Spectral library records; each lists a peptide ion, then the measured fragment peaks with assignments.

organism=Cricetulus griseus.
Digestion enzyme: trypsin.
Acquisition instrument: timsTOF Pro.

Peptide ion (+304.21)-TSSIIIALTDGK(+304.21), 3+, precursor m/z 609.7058
110.07|5
120.08|19
136.07|3
142.11|3
158.13|3
173.13|6
179.17|3
186.10|2
249.17|2
253.24|75
255.25|88
259.26|87
261.27|88
265.28|88
267.29|100
309.19|3
311.15|4
313.25|4
339.15|2
341.17|3
365.20|2
369.19|2
404.28|2
418.29|2
451.32|6 "y(1)"
493.29|3 "b(2)"
496.30|2
505.33|2
508.34|17 "y(2)"
552.32|2 "a(3)"
562.31|10 "b(3)-H2O"
564.40|2
579.33|2
580.33|39 "b(3)"
591.34|5
599.29|3
605.35|2 "y(3)-H2O"
623.37|19 "y(3)"
648.40|3
651.43|3
659.44|2
661.39|2
665.41|17 "a(4)"
675.40|8 "b(4)-H2O"
676.41|3
680.39|4
681.41|2
692.41|4
693.41|72 "b(4)"
704.42|9
724.41|21 "y(4)"
792.53|2
803.49|3
805.49|3
806.49|58 "b(5)"
837.49|3 "y(5)"
848.45|2
865.50|3
908.53|3 "y(6)"
919.59|6
977.61|2
979.61|2
1074.69|2
1283.83|2
Reliability: near certain, 99%